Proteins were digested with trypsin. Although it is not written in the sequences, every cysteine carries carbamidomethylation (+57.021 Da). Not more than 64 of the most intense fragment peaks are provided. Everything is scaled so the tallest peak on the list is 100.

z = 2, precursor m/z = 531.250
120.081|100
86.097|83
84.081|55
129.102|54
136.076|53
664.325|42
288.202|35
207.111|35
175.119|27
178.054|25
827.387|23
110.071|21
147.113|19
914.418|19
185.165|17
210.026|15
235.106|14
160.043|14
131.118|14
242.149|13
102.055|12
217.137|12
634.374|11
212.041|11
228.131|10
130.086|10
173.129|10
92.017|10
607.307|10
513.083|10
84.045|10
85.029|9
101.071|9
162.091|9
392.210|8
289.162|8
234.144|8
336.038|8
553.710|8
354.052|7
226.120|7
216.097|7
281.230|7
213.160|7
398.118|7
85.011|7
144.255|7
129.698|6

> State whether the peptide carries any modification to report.
No.

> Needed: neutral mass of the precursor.
1060.485 Da. Working: subtract the proton mass 1.00728 from the m/z, then multiply by 2.

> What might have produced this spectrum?
  FSYGSQGSTK [0.99]

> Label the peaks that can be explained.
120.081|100 [Imm-F]
86.097|83 [?]
84.081|55 [Imm-K-NH3]
129.102|54 [y1-H2O]
136.076|53 [Imm-Y]
664.325|42 [y7]
288.202|35 [?]
207.111|35 [a2]
175.119|27 [?]
178.054|25 [?]
827.387|23 [y8]
110.071|21 [?]
147.113|19 [y1]
914.418|19 [y9]
185.165|17 [?]
210.026|15 [?]
235.106|14 [b2]
160.043|14 [?]
131.118|14 [?]
242.149|13 [?]
102.055|12 [?]
217.137|12 [?]
634.374|11 [?]
212.041|11 [?]
228.131|10 [?]
130.086|10 [y1-NH3]
173.129|10 [?]
92.017|10 [?]
607.307|10 [y6]
513.083|10 [?]
84.045|10 [Imm-Q-NH3]
85.029|9 [?]
101.071|9 [Imm-Q]
162.091|9 [?]
392.210|8 [y4]
289.162|8 [?]
234.144|8 [?]
336.038|8 [?]
553.710|8 [?]
354.052|7 [?]
226.120|7 [?]
216.097|7 [?]
281.230|7 [?]
213.160|7 [?]
398.118|7 [?]
85.011|7 [?]
144.255|7 [?]
129.698|6 [?]

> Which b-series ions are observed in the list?
b2.